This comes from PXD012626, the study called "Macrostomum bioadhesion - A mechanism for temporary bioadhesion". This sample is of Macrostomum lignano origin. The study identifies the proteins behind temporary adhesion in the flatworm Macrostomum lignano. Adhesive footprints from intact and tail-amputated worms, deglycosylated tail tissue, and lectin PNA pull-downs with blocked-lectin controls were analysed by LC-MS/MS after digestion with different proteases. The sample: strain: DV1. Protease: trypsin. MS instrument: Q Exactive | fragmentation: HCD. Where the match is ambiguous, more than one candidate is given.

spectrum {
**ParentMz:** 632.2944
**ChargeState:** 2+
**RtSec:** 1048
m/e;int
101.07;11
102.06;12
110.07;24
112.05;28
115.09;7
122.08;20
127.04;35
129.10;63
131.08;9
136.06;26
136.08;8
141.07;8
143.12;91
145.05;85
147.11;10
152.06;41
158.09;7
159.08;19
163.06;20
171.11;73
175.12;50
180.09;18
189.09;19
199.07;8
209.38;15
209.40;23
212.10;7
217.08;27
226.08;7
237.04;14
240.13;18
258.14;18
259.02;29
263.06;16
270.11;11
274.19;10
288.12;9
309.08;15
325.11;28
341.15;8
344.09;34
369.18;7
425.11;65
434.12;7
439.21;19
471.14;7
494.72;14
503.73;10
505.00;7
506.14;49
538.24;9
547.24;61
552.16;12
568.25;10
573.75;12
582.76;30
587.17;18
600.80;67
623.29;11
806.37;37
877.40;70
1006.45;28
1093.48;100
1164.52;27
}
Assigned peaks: 175.12: y1 +R, 877.40: y9, 439.21: y9^2, 1006.45: y10 +E, 503.73: y10^2, 1093.48: y11 +S, 547.24: y11^2, 171.11: b2 +AV, 258.14: b3 +S, 158.09: y1-NH3, 494.72: y10-H2O^2, 538.24: y11-H2O^2, 240.13: b3-H2O, 369.18: b4-H2O, 143.12: a2, 623.29: precursor-H2O^2, 102.06: Imm-E
Best candidate: AVSEGDSASVADR
Estimated confidence: 65%
Neutral mass: 1262.574 Da